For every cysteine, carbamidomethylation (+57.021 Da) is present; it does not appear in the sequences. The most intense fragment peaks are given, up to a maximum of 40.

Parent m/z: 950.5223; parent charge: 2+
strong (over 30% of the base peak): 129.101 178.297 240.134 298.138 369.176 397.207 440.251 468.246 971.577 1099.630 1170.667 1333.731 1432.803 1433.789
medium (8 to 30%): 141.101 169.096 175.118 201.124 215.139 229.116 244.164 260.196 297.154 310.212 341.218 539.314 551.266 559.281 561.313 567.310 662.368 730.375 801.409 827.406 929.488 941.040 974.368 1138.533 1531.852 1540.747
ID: APAQ[Deamidated]VVYAGAPVITATEIK - 0.99
Modifications: deamidation on Q4; Chemical formula: C87H142N20O27; Bonds covered: 10 of 18; Measured neutral mass: 1899.030 Da
Ion assignments:
129.101 → y1-H2O
141.101 → a2
169.096 → b2
201.124 → internal-Q[Deamidated]V-CO
215.139 → internal-IT
229.116 → internal-Q[Deamidated]V
240.134 → b3
260.196 → y2
297.154 → internal-AGAP
298.138 → internal-PAQ[Deamidated]
310.212 → internal-PVI
369.176 → b4
397.207 → internal-PAQ[Deamidated]V
440.251 → a5
468.246 → b5
539.314 → a6
567.310 → b6
662.368 → y6
730.375 → b7
801.409 → b8
971.577 → y9
1099.630 → y11
1170.667 → y12
1333.731 → y13
1432.803 → y14
1531.852 → y15

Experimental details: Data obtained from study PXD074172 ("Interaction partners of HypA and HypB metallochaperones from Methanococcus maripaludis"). The sample comes from Methanococcus maripaludis. Strep-tagged bait proteins purified on Strep-Tactin resin; bait-containing fractions combined and processed (some as gel bands); LC-MS/MS on Orbitrap Fusion Lumos. Protease used: trypsin. Mass spectrometer: Orbitrap Fusion Lumos.